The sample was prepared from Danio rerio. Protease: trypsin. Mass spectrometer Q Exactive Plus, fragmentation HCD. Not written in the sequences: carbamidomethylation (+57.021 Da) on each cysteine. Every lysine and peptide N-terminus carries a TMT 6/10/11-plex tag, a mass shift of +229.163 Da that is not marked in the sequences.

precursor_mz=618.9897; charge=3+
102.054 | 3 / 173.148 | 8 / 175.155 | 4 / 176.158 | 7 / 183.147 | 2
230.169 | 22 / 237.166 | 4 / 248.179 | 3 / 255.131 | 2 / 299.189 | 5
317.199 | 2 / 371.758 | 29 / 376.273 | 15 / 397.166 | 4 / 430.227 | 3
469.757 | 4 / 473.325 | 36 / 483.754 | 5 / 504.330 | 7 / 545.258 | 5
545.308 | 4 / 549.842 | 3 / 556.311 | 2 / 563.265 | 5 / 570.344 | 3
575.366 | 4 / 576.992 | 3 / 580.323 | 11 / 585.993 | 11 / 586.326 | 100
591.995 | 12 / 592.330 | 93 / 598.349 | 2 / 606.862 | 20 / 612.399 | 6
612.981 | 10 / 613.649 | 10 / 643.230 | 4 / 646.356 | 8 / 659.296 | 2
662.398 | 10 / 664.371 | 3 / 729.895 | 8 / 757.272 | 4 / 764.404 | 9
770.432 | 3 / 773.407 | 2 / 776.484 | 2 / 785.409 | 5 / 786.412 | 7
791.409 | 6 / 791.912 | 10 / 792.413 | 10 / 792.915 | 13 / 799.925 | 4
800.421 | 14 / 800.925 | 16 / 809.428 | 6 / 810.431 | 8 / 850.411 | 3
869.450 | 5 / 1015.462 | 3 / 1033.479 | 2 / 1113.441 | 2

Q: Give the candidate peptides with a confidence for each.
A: S[Phospho]MDNLNELRPK
Reliability: firm

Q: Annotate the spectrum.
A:
102.054	immonium E
230.169	whole tag
237.166	y2++
371.758	y4++
376.273	y1
397.166	b1
430.227	b2-H3PO4
473.325	y2
545.258	b3-H3PO4
549.842	y7++
586.326	precursor-H3PO4+++
598.349	y8-NH3++
606.862	y8++
612.399	y3-NH3
612.981	precursor-H2O+++
643.230	b3
659.296	b4-H3PO4
664.371	y9++
729.895	y10++
757.272	b4
1015.462	b7-H3PO4
1113.441	b7